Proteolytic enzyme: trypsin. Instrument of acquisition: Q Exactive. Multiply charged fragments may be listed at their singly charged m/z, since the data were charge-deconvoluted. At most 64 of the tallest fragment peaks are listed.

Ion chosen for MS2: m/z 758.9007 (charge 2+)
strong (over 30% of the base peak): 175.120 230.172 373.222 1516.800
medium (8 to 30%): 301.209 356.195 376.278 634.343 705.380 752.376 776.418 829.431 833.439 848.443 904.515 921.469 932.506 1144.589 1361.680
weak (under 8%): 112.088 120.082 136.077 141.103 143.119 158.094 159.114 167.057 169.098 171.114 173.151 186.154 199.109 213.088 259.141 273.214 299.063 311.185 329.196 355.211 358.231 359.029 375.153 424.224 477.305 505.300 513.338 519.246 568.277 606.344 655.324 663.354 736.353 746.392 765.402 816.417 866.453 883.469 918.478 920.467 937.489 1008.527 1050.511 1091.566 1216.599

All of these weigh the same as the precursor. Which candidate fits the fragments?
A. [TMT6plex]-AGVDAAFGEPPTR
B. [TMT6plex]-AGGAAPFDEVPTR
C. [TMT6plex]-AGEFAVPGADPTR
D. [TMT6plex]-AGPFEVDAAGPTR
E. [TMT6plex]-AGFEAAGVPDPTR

Option: E; peptide: [TMT6plex]-AGFEAAGVPDPTR.

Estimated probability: 0.99
Ions assigned:
175.120: y1 +R
373.222: y3 +PT
883.469: y9
1216.599: y12 +GFE
301.209: b1 +[TMT6plex]-A
358.231: b2 +G
505.300: b3 +F
634.343: b4 +E
705.380: b5 +A
776.418: b6 +A
833.439: b7 +G
932.506: b8 +V
1144.589: b10 +PD
158.094: y1-17
259.141: y2-17
355.211: y3-18
356.195: y3-17
568.277: y5-17
273.214: a1
477.305: a3
606.344: a4
904.515: a8
1516.800: parent
171.114: int. PT-28
199.109: int. PT
213.088: int. PD
112.088: Imm-R-17
120.082: Imm-F
230.172: cleaved tag